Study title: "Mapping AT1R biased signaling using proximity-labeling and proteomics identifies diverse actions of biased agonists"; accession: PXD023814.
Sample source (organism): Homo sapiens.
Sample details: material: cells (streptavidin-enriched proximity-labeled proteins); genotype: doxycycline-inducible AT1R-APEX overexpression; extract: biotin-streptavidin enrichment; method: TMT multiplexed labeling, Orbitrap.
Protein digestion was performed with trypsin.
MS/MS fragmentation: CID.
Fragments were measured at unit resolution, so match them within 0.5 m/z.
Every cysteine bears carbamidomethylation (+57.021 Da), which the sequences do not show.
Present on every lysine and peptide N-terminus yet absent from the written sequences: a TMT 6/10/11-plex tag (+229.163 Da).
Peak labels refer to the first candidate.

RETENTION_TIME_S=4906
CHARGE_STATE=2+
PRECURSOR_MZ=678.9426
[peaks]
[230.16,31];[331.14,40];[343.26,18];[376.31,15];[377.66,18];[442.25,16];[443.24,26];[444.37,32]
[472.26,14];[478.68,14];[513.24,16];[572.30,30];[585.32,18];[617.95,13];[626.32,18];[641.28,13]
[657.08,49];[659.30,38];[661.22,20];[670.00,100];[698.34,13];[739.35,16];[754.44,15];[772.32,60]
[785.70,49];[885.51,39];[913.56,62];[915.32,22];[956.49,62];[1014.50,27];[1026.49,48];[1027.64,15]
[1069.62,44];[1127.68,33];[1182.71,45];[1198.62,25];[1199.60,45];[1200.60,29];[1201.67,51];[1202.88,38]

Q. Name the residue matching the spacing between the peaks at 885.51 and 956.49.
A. Difference 70.98, in line with alanine (A) (residue mass 71.04).

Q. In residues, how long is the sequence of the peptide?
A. Number of residues: 10.

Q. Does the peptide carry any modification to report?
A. No modifications to list.

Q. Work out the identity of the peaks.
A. 472.26 = y4+, 585.32 = y5+ +I, 698.34 = y6+ +I, 913.56 = y8+ +QS, 1026.49 = y9+ +I, 331.14 = b1+ +T, 444.37 = b2+ +I, 572.30 = b3+ +Q, 659.30 = b4+ +S, 772.32 = b5+ +I, 885.51 = b6+ +I, 956.49 = b7+ +A, 1069.62 = b8+ +I, 1182.71 = b9+ +I, 641.28 = b4-H2O+, 754.44 = b5-H2O+, 670.00 = prec-H2O++, 1027.64 = y9+ isotope

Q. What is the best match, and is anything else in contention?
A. TIQSIIAIIR - 99%

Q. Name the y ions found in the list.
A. y4, y5, y6, y8 and y9.

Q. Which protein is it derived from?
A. Guanine nucleotide-binding protein G(i) subunit alpha-3 (GNAI3, P08754), residues 77 to 86 (other genes whose proteins hold it: 1).